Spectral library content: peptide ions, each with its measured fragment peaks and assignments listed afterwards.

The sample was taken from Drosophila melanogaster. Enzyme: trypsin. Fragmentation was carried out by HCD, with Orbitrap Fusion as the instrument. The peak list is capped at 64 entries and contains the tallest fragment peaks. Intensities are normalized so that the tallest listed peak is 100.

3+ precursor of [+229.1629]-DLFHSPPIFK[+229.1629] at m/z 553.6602
120.0808 4 Imm-F
157.0971 6 int. SP-CO
167.1178 2 int. PP-CO
179.0927 3
183.1491 22 int. PI-CO
185.0919 3 int. SP
195.1127 3 int. PP
207.0874 1 int. HS-H2O
211.1440 11 int. PI
225.0980 4 int. HS
230.1700 17 whole tag
273.2122 2
280.2017 1
282.1444 2 int. SPP
308.1964 3 int. PPI
322.1506 2 int. HSP
345.1967 23 b1
357.7099 9
367.2437 21 y4++
371.7074 14 b4++
376.2752 31 y1
392.2207 6
400.2182 5
406.2181 15 b5-H2O++
415.2235 16 b5++
415.7699 44 y5++
430.2858 12 a2
440.7470 18
448.7444 3
454.7446 7 b6-H2O++
455.2651 2 int. PPIF
458.2808 43 b2
463.7497 10 b6++
473.2752 2
475.3072 2
489.3595 2
518.8102 1 y7-H2O++
522.3411 2
523.3436 87 y2
545.8157 2
547.6565 5 prec-H2O+++
571.3650 2
577.3543 21 a3
603.8834 2
604.3452 2
605.3492 100 b3
622.3758 2
636.4278 33 y3
646.4122 2
673.4069 1
675.4157 2
698.4182 2
700.4066 1
714.4133 16 a4
732.4777 2
733.4807 81 y4
742.4080 25 b4
785.4502 2
799.4299 3
801.4454 12 a5
811.4294 6 b5-H2O
829.4403 14 b5
830.5334 23 y5
917.5660 3 y6
ID confidence: very strong

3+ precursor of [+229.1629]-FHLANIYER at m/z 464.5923
136.0757 8 Imm-Y
157.1335 2 int. LA-CO
158.0923 3 y1-NH3
175.1189 21 y1
176.1595 1
183.1126 1
185.1283 1 int. LA
186.0872 6 int. AN
200.1392 7 int. NI-CO
227.1024 2
228.1340 4 int. NI
230.1699 19 whole tag
243.6546 43
247.1964 2
249.1594 2 int. IY-CO
254.1496 2
257.6520 21 b2++
265.1179 5 int. YE-CO
269.1240 4
277.1542 1 int. IY
287.1343 5 y2-NH3
293.1127 5 int. YE
299.1708 5 int. LAN
300.1964 4
304.1609 6 y2
314.1939 8 b3++
349.2431 16 a1
349.7123 5 b4++
361.0243 4
376.2750 2
377.2379 53 b1
384.2229 2
391.1968 2 int. NIY
392.7361 1
401.2339 4
406.7337 5 b5++
417.2126 1
432.1870 3
450.1976 9 y3-NH3
467.2241 20 y3
470.3069 3
477.2084 1
486.3023 25 a2
486.3222 4
513.2944 2
514.2967 100 b2
563.2815 1 y4-NH3
571.3394 11
573.3073 2
580.3083 12 y4
590.2925 4
599.3858 1 a3
627.3806 5 b3
677.3243 6 y5-NH3
694.3511 26 y5
698.4180 3 b4
705.3194 4
748.3611 4 y6-NH3
765.3882 29 y6
769.4396 1
776.3561 4
797.4346 1
812.4609 3 b5
878.4725 4 y7
ID confidence: very strong